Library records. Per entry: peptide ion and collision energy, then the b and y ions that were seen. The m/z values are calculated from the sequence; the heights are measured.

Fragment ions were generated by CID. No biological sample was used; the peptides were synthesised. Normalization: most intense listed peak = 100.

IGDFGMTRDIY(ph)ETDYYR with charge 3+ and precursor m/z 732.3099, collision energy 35
286.140|13 b3;
338.182|3 y2;
359.164|2 y5^2+;
433.208|5 b4;
490.230|4 b5;
497.227|7 b9^2+;
501.246|14 y3;
545.200|8 y7^2+;
553.769|9 b10^2+;
601.742|18 y8^2+;
616.273|17 y4;
621.270|9 b6;
659.255|7 y9^2+;
675.283|20 b11^2+;
717.320|28 y5;
722.318|4 b7;
787.830|28 y11^2+;
790.329|10 b13^2+;
846.363|21 y6;
847.842|14 b14^2+;
853.350|20 y12^2+;
878.419|4 b8;
881.861|100 y13^2+;
929.374|4 b15^2+;
955.395|25 y14^2+;
993.446|10 b9;
1010.905|1 b16^2+;
1012.908|43 y15^2+;
1041.419|61 y16^2+;
1089.392|27 y7;
1106.530|4 b10;
1202.477|3 y8;
1317.504|1 y9

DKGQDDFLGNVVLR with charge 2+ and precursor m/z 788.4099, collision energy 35
244.129|5 b2;
288.203|8 y2;
301.151|3 b3;
387.271|17 y3;
429.209|8 b4;
486.340|13 y4;
488.722|2 b9^2+;
516.795|1 y9^2+;
544.236|30 b5;
545.744|4 b10^2+;
574.309|1 y10^2+;
595.278|2 b11^2+;
600.383|14 y5;
638.338|1 y11^2+;
644.812|2 b12^2+;
657.404|100 y6;
659.263|27 b6;
666.849|3 y12^2+;
701.354|3 b13^2+;
730.896|63 y13^2+;
770.488|74 y7;
806.332|6 b7;
917.557|72 y8;
919.416|22 b8;
976.437|5 b9;
1032.584|60 y9;
1090.480|4 b10;
1147.611|43 y10;
1189.548|7 b11;
1275.669|11 y11;
1288.617|7 b12;
1332.691|66 y12;
1401.701|9 b13

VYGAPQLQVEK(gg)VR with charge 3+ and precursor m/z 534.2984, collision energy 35
263.139|8 b2;
320.160|3 b3;
391.198|5 b4;
516.325|4 y3;
605.849|25 y9^2+;
616.309|1 b6;
641.367|2 y10^2+;
645.368|2 y4;
669.878|100 y11^2+;
744.436|2 y5;
751.410|10 y12^2+

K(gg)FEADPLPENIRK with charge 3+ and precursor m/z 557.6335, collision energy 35
378.722|53 y6^2+;
390.214|5 b2;
401.690|12 b6^2+;
416.298|1 y3;
435.264|2 y7^2+;
458.232|4 b7^2+;
483.790|100 y8^2+;
519.256|9 b3;
530.341|6 y4;
541.304|2 y9^2+;
576.822|6 y10^2+;
590.293|2 b4;
628.301|3 b10^2+;
641.344|23 y11^2+;
659.383|3 y5;
705.320|52 b5;
714.878|5 y12^2+;
756.436|61 y6;
762.894|2 b12^2+;
802.373|12 b6;
915.457|19 b7

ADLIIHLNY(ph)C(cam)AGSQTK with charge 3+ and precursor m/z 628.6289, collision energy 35
187.071|3 b2;
248.160|2 y2;
260.640|1 y5^2+;
296.158|1 y6^2+;
300.155|13 b3;
376.219|6 y3;
413.239|11 b4;
445.758|2 b8^2+;
463.251|7 y4;
497.689|13 y8^2+;
520.273|47 y5;
526.324|4 b5;
554.710|11 y9^2+;
567.273|52 b9^2+;
591.310|49 y6;
611.252|21 y10^2+;
647.289|16 b10^2+;
663.382|2 b6;
679.782|12 y11^2+;
682.807|22 b11^2+;
711.318|3 b12^2+;
736.324|100 y12^2+;
751.340|23 y7;
754.834|4 b13^2+;
776.466|4 b7;
792.866|68 y13^2+;
818.863|4 b14^2+;
849.408|75 y14^2+;
869.387|10 b15^2+;
890.509|8 b8;
906.921|9 y15^2+;
994.370|3 y8;
1133.539|5 b9

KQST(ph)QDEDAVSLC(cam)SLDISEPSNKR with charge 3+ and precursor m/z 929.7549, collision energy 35
301.174|1 y5^2+;
303.214|2 y2;
344.193|1 b3;
384.650|2 b6^2+;
409.212|3 y7^2+;
417.257|2 y3;
465.754|7 y8^2+;
504.289|1 y4;
506.685|3 b8^2+;
523.267|2 y9^2+;
525.207|2 b4;
579.809|4 y10^2+;
601.342|37 y5;
635.253|2 b11^2+;
691.795|4 b12^2+;
703.341|7 y12^2+;
730.384|7 y6;
759.883|3 y13^2+;
768.292|5 b6;
771.811|8 b13^2+;
803.399|19 y14^2+;
815.327|4 b14^2+;
817.416|26 y7;
852.933|4 y15^2+;
871.869|3 b15^2+;
888.451|22 y16^2+;
897.335|100 b7;
945.965|3 y17^2+;
985.924|2 b17^2+;
1010.486|13 y18^2+;
1012.362|7 b8;
1029.440|4 b18^2+;
1045.527|16 y9;
1068.000|14 y19^2+;
1083.399|5 b9;
1093.962|1 b19^2+;
1132.029|13 y20^2+;
1142.488|2 b20^2+;
1158.611|4 y10;
1182.467|18 b10;
1243.025|3 b22^2+;
1245.643|12 y11;
1266.052|6 y22^2+;
1307.073|3 b23^2+;
1382.583|5 b12;
1405.674|8 y12;
1542.614|1 b13;
1605.790|2 y14;
1857.757|3 b16

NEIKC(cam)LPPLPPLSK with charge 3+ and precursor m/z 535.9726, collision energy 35
243.140|1 b4^2+;
271.171|2 y5^2+;
357.177|3 b3;
376.239|2 y7^2+;
379.697|2 b6^2+;
424.766|100 y8^2+;
428.223|12 b7^2+;
444.282|1 y4;
476.750|2 b8^2+;
481.308|2 y9^2+;
485.272|1 b4;
541.334|7 y5;
561.323|1 y10^2+;
654.419|2 y6;
746.434|1 y13^2+;
751.471|32 y7;
758.387|12 b6;
848.524|16 y8

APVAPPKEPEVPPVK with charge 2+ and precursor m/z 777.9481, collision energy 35
268.166|4 b3;
331.205|1 b7^2+;
339.203|8 b4;
343.234|4 y3;
436.255|3 b5;
440.287|29 y4;
511.798|1 y9^2+;
533.308|3 b6;
539.355|12 y5;
558.308|2 b11^2+;
560.324|6 y10^2+;
606.835|2 b12^2+;
608.850|100 y11^2+;
644.369|23 y12^2+;
655.361|2 b13^2+;
661.403|2 b7;
668.398|1 y6;
693.903|4 y13^2+;
704.895|41 b14^2+;
742.430|12 y14^2+;
765.451|14 y7;
790.446|4 b8;
887.499|1 b9;
894.493|5 y8;
1016.541|16 b10;
1022.588|3 y9;
1115.609|41 b11;
1119.641|14 y10;
1212.662|2 b12;
1216.694|56 y11;
1287.731|6 y12;
1386.799|2 y13;
1408.783|2 b14

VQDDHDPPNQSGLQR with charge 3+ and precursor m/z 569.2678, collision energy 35
175.119|1 y1;
228.134|4 b2;
303.178|4 y2;
344.690|3 y6^2+;
355.641|4 b6^2+;
401.712|1 y7^2+;
404.167|3 b7^2+;
416.262|5 y3;
450.238|5 y8^2+;
452.693|7 b8^2+;
458.188|2 b4;
473.283|26 y4;
498.765|46 y9^2+;
509.715|11 b9^2+;
556.278|9 y10^2+;
560.315|100 y5;
595.247|4 b5;
617.260|11 b11^2+;
645.771|3 b12^2+;
682.321|3 y12^2+;
688.374|14 y6;
702.313|3 b13^2+;
710.274|34 b6;
739.835|43 y13^2+;
766.342|2 b14^2+;
802.417|5 y7;
803.864|6 y14^2+;
807.327|5 b7;
996.522|1 y9;
1018.422|4 b9

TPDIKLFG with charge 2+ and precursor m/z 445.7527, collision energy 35
199.108|10 b2;
223.108|7 y2;
314.135|5 b3;
336.192|5 y3;
395.229|100 y7^2+;
408.237|22 b7^2+;
427.219|11 b4;
464.287|9 y4;
555.314|2 b5;
577.371|8 y5;
668.398|6 b6;
692.398|27 y6;
789.451|5 y7;
815.466|1 b7